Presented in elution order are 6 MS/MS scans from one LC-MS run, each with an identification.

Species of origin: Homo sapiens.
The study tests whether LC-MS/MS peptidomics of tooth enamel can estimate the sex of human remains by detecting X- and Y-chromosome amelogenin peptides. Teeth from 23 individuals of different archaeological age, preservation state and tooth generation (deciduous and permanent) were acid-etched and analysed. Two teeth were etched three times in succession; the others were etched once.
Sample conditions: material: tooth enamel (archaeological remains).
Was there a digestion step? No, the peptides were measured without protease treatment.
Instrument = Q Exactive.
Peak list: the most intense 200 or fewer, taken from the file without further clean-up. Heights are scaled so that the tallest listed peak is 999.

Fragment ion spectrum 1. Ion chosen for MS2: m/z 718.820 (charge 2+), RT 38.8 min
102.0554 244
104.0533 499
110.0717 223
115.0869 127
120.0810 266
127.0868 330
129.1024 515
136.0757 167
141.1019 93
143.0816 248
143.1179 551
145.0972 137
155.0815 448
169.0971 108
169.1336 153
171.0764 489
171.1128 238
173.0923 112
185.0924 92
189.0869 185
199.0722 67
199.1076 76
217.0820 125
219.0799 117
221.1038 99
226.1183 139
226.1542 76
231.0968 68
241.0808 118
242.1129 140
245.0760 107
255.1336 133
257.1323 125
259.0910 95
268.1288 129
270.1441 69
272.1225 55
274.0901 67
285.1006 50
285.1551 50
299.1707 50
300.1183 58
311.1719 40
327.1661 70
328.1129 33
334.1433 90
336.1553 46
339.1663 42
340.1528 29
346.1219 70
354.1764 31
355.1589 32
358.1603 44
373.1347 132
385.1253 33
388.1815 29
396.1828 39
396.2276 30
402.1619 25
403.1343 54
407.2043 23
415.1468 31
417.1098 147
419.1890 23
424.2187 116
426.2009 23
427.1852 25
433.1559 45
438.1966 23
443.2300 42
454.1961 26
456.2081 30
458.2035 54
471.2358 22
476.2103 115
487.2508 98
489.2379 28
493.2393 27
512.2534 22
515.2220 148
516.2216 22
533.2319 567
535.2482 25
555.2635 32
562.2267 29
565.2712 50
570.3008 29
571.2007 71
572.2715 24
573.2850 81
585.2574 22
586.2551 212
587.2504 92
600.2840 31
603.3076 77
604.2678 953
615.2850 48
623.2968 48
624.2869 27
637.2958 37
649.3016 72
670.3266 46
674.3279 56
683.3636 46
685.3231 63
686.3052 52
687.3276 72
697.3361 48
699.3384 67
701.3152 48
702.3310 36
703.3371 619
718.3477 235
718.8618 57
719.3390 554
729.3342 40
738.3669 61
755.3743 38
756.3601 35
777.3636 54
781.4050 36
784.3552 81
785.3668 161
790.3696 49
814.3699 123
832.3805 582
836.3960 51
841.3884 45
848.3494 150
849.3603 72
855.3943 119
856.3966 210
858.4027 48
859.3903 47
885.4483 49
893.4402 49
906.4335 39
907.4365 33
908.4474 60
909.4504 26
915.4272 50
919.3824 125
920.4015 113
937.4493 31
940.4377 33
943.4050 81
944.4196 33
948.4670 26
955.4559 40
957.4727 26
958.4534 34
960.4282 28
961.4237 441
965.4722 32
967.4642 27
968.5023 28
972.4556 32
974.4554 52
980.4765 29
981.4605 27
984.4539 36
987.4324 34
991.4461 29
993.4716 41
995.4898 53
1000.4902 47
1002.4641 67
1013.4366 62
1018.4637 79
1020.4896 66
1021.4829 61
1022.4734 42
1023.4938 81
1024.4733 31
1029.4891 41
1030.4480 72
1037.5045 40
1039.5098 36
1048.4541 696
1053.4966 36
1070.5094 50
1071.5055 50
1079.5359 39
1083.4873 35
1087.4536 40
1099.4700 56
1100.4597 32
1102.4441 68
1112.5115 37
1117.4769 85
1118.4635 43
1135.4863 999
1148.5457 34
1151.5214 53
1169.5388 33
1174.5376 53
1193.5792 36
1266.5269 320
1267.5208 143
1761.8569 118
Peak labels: 419.1890 (y3); 533.2319 (y5); 604.2678 (y6); 703.3371 (y7); 832.3805 (y8); 1048.4541 (y10); 1135.4863 (y11); 1266.5269 (y12); 171.1128 (b2); 961.4237 (b10); 245.0760 (y2-H2O); 402.1619 (y3-NH3); 515.2220 (y5-H2O); 586.2551 (y6-H2O); 685.3231 (y7-H2O); 686.3052 (y7-NH3); 814.3699 (y8-H2O); 1030.4480 (y10-H2O); 1117.4769 (y11-H2O); 1118.4635 (y11-NH3); 458.2035 (b5-H2O); 587.2504 (b6-H2O); 143.1179 (a2); 189.0869 (internal SE-CO); 199.0722 (internal SE-H2O); 217.0820 (internal SE); 219.0799 (internal MS); 231.0968 (internal EE-CO); 241.0808 (internal EE-H2O); 259.0910 (internal EE); 285.1551 (internal VAGG); 328.1129 (internal SEE-H2O); 340.1528 (internal EEV-H2O); 346.1219 (internal SEE); 358.1603 (internal EEV); 433.1559 (internal SSEE); 102.0554 (E immonium); 104.0533 (M immonium); 516.2216 (y5-H2O isotope); 1267.5208 (y12 isotope)
Leading candidate: GIMSSEEVAGGRED (99%)

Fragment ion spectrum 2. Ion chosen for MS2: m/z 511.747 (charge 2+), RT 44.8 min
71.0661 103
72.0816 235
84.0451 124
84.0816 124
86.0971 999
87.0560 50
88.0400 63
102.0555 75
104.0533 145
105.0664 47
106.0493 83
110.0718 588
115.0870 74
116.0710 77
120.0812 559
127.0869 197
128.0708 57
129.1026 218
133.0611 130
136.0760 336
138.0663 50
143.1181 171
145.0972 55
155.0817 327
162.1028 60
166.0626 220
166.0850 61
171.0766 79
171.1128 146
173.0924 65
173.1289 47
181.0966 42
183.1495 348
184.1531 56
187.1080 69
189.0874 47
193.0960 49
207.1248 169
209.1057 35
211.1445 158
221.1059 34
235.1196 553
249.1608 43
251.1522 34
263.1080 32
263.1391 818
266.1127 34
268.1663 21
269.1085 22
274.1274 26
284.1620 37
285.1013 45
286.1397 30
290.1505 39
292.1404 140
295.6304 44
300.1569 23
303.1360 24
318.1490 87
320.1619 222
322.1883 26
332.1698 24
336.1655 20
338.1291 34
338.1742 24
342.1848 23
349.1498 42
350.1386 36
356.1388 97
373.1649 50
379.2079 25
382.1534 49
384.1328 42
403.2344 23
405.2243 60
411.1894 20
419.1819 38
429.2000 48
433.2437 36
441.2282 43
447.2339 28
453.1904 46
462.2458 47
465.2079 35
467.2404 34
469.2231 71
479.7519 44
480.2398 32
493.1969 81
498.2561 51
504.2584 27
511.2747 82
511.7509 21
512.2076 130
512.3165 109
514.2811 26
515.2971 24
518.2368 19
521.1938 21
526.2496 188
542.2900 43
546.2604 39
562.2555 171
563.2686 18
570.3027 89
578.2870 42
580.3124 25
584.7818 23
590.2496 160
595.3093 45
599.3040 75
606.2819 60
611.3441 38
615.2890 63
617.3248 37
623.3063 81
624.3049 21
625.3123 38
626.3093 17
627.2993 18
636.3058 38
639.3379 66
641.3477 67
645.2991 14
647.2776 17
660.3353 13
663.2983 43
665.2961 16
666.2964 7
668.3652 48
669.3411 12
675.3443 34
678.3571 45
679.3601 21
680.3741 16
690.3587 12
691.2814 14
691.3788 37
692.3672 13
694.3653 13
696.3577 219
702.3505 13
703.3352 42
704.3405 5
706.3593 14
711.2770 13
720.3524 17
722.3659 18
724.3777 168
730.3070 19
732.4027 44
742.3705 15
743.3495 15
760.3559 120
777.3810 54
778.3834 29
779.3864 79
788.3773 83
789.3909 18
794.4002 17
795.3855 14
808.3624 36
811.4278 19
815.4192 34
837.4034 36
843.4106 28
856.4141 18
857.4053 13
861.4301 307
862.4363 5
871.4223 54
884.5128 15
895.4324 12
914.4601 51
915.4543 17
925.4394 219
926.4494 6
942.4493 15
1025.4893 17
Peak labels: 166.0850 (y1); 263.1391 (y2); 320.1619 (y3); 433.2437 (y4); 570.3027 (y5); 641.3477 (y6); 788.3773 (y7); 925.4394 (y8); 235.1196 (b2); 382.1534 (b3); 453.1904 (b4); 590.2496 (b5); 295.6304 (b5++); 703.3352 (b6); 760.3559 (b7); 857.4053 (b8); 429.2000 (b8++); 724.3777 (y7-CH4SO); 526.2496 (b5-CH4SO); 639.3379 (b6-CH4SO); 696.3577 (b7-CH4SO); 207.1248 (a2); 562.2555 (a5); 675.3443 (a6); 479.7519 (precursor-CH4SO++); 511.7509 (precursor++); 127.0869 (internal GP-CO); 143.1181 (internal LG-CO); 155.0817 (internal GP); 171.1128 (internal LG); 251.1522 (internal HL); 268.1663 (internal LGP); 285.1013 (internal HM(ox)); 322.1883 (internal AHL); 356.1388 (internal HM(ox)A); 379.2079 (internal AHLG); 405.2243 (internal HLGP); 469.2231 (internal M(ox)AHL); 493.1969 (internal HM(ox)AH); 86.0971 (L/I immonium); 104.0533 (M immonium); 110.0718 (H immonium); 120.0812 (F immonium); 704.3405 (b6 isotope); 926.4494 (y8 isotope)
Leading candidate: PHM(ox)AHLGPF (99%)

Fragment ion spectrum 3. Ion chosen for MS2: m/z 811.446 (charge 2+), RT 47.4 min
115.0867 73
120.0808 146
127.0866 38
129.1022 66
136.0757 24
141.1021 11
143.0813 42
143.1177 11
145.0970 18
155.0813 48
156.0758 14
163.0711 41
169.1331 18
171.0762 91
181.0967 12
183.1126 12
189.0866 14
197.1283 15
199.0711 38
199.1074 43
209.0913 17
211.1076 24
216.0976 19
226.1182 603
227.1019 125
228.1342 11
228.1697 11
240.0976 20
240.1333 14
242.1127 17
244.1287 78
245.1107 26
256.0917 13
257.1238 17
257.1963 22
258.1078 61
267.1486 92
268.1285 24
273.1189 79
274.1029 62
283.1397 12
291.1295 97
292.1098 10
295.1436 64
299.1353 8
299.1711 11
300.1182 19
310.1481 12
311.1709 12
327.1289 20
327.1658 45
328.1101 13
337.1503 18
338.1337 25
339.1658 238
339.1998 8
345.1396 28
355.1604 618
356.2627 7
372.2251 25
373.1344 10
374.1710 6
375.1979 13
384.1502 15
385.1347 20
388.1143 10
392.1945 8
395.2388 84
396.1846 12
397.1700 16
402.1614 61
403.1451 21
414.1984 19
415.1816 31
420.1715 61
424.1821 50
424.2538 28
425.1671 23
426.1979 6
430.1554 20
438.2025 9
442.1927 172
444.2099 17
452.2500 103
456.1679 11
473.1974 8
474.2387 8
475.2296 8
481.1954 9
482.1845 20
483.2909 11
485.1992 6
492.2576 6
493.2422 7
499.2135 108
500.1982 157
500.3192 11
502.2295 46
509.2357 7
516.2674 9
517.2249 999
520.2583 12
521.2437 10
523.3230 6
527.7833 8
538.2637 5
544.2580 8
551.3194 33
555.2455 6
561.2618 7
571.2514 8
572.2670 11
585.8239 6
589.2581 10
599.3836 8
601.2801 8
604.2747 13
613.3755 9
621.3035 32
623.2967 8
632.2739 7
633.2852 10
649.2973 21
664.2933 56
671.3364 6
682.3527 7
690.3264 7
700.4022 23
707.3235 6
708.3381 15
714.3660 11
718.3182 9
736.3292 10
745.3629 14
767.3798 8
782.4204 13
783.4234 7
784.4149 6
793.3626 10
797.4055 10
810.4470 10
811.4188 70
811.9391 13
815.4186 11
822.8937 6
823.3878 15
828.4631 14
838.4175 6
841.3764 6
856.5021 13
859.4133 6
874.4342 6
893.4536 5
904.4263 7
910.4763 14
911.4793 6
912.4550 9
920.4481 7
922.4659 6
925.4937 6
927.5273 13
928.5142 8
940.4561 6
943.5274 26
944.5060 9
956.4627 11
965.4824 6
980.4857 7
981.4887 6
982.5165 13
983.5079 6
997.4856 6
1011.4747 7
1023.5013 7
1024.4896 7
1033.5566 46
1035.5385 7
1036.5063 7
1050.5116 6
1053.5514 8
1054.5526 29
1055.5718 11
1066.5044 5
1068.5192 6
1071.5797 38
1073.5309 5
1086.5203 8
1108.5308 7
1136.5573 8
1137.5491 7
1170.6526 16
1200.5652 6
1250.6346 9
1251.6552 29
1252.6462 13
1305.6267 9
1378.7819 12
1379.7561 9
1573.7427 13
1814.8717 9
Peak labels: 244.1287 (y3); 372.2251 (y4); 500.3192 (y5); 599.3836 (y6); 856.5021 (y9); 943.5274 (y10); 1071.5797 (y11); 1170.6526 (y12); 585.8239 (y12++); 211.1076 (b2); 339.1658 (b3); 452.2500 (b4); 551.3194 (b5); 1023.5013 (b10); 1378.7819 (b13); 226.1182 (y3-H2O); 483.2909 (y5-NH3); 1054.5526 (y11-NH3); 527.7833 (y11-NH3++); 183.1126 (a2); 311.1709 (a3); 424.2538 (a4); 523.3230 (a5)
Leading candidate: (pyro)-QVQLVQSGAEVKKPGA (90%)

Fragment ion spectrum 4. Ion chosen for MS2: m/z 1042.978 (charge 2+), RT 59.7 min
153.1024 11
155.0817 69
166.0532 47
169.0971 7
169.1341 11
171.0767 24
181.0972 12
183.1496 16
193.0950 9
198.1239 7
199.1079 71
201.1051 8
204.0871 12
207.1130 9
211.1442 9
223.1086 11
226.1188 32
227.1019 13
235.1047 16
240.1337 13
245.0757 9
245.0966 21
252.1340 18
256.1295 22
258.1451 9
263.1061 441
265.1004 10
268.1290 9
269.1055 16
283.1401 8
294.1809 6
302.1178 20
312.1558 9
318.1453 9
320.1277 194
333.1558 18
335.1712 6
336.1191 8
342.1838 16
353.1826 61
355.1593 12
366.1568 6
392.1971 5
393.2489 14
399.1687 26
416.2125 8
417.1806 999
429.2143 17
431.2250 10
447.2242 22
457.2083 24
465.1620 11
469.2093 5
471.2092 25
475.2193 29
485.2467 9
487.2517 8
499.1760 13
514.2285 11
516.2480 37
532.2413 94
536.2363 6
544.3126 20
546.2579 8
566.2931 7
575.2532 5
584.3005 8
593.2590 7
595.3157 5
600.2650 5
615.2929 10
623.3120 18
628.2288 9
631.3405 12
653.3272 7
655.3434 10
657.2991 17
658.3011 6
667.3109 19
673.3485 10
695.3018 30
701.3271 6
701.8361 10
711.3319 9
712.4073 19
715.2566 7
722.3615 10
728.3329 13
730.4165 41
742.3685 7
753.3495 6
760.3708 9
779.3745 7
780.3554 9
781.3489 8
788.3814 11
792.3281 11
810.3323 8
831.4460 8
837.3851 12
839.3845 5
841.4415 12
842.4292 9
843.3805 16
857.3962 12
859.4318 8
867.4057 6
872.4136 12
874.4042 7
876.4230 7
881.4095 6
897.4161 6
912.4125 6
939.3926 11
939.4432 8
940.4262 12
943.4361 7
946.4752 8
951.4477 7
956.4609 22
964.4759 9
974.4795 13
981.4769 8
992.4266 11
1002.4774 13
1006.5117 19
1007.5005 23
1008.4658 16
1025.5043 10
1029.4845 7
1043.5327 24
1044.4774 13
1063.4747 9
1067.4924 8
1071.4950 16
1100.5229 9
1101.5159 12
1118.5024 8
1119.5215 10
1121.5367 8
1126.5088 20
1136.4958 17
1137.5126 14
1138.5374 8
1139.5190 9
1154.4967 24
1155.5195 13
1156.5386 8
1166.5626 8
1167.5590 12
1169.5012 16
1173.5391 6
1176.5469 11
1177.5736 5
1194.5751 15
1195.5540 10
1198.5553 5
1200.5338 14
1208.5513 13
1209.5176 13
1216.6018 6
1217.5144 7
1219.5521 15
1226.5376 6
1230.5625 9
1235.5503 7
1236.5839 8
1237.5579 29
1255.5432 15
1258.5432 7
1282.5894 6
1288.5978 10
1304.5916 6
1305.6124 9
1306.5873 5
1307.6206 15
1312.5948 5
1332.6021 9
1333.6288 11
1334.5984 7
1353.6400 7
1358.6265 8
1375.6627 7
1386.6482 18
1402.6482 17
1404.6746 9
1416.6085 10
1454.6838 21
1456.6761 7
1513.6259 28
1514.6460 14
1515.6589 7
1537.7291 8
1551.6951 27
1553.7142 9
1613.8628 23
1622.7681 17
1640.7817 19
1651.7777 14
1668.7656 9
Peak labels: 166.0532 (y1); 263.1061 (y2); 320.1277 (y3); 417.1806 (y4); 516.2480 (y5); 1553.7142 (y15); 312.1558 (b3); 475.2193 (b4); 532.2413 (b5); 695.3018 (b6); 810.3323 (b7); 1154.4967 (b10); 1255.5432 (b11); 1668.7656 (b16); 199.1079 (y2-CH4SO); 245.0966 (y2-H2O); 256.1295 (y3-CH4SO); 302.1178 (y3-H2O); 353.1826 (y4-CH4SO); 399.1687 (y4-H2O); 207.1130 (b2-H2O); 457.2083 (b4-H2O); 514.2285 (b5-H2O); 1136.4958 (b10-H2O); 1551.6951 (b15-H2O); 874.4042 (b17-H2O++); 951.4477 (b19-H2O++); 447.2242 (a4); 667.3109 (a6); 1126.5088 (a10); 1640.7817 (a16); 155.0817 (internal PG); 240.1337 (internal EK-H2O); 245.0757 (internal DE); 252.1340 (internal PGP); 258.1451 (internal EK); 336.1191 (internal GYD); 465.1620 (internal GYDE); 536.2363 (internal YDEK)
Leading candidate: (pyro)-QLSYGYDEKSTGGISVPGPM(ox) (99%)

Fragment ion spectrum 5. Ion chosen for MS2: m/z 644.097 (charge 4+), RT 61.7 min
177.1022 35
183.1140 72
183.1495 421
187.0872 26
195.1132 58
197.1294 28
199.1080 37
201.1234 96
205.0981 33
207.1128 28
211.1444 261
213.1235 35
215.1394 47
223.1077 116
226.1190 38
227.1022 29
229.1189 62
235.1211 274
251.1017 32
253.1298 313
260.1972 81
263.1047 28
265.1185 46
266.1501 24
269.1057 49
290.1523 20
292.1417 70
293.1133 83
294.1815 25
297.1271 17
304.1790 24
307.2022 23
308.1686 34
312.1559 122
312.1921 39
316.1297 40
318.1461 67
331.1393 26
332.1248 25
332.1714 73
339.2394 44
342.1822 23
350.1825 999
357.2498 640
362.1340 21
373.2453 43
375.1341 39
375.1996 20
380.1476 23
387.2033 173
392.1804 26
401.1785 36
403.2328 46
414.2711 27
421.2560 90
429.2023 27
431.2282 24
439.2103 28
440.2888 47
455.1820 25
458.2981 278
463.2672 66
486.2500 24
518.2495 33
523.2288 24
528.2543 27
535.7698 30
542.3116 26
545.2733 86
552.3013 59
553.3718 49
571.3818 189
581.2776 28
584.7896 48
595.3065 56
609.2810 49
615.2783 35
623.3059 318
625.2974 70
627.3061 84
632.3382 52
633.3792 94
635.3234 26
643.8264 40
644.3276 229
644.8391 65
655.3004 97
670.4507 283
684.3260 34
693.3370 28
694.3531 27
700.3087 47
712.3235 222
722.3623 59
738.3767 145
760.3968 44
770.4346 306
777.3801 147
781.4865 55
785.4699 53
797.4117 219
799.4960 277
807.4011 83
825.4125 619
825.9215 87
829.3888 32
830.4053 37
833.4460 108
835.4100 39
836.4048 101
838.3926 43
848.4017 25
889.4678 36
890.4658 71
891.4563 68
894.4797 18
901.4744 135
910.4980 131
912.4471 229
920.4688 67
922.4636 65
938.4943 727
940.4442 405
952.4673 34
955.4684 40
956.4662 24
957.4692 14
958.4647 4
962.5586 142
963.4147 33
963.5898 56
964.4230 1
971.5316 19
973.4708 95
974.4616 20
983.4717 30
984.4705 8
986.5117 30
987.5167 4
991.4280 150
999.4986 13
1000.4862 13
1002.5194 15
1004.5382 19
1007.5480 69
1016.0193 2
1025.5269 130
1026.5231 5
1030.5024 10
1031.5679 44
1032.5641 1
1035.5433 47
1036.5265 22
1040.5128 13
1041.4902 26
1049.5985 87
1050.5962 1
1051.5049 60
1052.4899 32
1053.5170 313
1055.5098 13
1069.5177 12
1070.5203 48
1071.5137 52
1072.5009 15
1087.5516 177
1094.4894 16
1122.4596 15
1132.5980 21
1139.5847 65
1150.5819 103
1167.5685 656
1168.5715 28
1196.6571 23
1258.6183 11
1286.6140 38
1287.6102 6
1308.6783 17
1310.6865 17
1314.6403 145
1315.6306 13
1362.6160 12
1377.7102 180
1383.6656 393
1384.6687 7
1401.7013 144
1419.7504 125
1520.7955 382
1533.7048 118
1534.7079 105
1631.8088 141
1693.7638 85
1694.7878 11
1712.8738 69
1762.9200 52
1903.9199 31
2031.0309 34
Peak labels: 260.1972 (y2); 357.2498 (y3); 458.2981 (y4); 571.3818 (y5); 670.4507 (y6); 799.4960 (y7); 962.5586 (y8); 1049.5985 (y9); 1196.6571 (y10); 211.1444 (b2); 542.3116 (b5); 833.4460 (b8); 1150.5819 (b11); 632.3382 (b12++); 1377.7102 (b13); 1903.9199 (b17); 952.4673 (b17++); 339.2394 (y3-H2O); 440.2888 (y4-H2O); 553.3718 (y5-H2O); 781.4865 (y7-H2O); 183.1495 (a2); 292.1417 (internal HPG); 294.1815 (internal LTP-H2O); 312.1921 (internal LTP); 318.1461 (internal PGY); 332.1714 (internal PPH); 362.1340 (internal SYE-H2O); 380.1476 (internal SYE); 392.1804 (internal YEV); 429.2023 (internal HPGH); 431.2282 (internal PGYI); 486.2500 (internal PPHPG); 545.2733 (internal PGYIN); 609.2810 (internal PGHPGY); 623.3059 (internal PPHPGH); 1050.5962 (y9 isotope)
Leading candidate: PLPPHPGHPGYINFSYEVLTPLK (99%)

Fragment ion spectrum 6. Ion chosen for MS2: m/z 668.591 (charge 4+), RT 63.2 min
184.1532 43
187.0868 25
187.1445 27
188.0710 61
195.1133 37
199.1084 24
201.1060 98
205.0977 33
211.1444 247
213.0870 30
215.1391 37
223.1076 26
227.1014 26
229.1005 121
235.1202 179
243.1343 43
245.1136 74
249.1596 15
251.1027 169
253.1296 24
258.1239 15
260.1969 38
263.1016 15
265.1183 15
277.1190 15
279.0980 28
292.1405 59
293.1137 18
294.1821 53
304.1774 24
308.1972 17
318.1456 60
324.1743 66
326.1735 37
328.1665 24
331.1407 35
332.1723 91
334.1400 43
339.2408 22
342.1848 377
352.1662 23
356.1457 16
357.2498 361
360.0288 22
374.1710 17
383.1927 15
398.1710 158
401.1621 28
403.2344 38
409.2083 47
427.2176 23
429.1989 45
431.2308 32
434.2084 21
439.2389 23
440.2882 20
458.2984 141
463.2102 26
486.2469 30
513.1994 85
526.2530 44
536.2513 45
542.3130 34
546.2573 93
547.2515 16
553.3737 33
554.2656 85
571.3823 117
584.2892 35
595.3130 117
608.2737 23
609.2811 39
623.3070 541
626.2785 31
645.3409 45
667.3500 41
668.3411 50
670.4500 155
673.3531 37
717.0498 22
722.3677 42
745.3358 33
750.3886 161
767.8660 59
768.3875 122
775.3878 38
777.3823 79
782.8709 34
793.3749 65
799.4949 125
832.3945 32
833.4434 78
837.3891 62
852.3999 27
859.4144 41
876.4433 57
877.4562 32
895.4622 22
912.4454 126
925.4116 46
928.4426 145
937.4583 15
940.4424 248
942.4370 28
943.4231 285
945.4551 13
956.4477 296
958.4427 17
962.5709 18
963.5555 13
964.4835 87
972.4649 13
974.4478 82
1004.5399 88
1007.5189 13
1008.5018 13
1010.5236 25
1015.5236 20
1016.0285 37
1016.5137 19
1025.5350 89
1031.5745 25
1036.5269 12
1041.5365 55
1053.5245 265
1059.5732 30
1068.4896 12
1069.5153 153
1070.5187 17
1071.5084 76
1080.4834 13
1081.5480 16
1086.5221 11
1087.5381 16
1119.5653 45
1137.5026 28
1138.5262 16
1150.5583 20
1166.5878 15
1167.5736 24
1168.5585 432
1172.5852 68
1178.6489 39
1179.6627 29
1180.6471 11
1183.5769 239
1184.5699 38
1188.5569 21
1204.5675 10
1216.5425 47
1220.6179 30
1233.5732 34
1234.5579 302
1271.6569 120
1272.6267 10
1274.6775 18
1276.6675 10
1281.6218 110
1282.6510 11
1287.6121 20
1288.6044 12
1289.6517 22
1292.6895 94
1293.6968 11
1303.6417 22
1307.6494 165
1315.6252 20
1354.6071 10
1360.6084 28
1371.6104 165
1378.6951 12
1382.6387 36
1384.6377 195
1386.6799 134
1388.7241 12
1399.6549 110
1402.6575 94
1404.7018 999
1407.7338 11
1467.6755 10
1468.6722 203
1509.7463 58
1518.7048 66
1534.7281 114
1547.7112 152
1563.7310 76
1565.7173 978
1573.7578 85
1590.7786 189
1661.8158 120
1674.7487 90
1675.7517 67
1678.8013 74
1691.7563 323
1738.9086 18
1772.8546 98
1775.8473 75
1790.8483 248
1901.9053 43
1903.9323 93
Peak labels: 775.3878 (y6); 876.4433 (y7); 1004.5399 (y8); 1119.5653 (y9); 1220.6179 (y10); 1307.6494 (y11); 1404.7018 (y12); 1590.7786 (y13); 1661.8158 (y14); 1790.8483 (y15); 1903.9323 (y16); 777.3823 (y20+++); 229.1005 (b2); 342.1848 (b3); 439.2389 (b4); 554.2656 (b5); 1010.5236 (b9); 859.4144 (y7-NH3); 1386.6799 (y12-H2O); 1573.7578 (y13-NH3); 1772.8546 (y15-H2O); 324.1743 (b3-H2O); 536.2513 (b5-H2O); 750.3886 (b7-H2O); 201.1060 (a2); 326.1735 (internal LPD); 427.2176 (internal PDLT)
Leading candidate: PMLPDLTLEAWPSTDKTKREEVD (99%)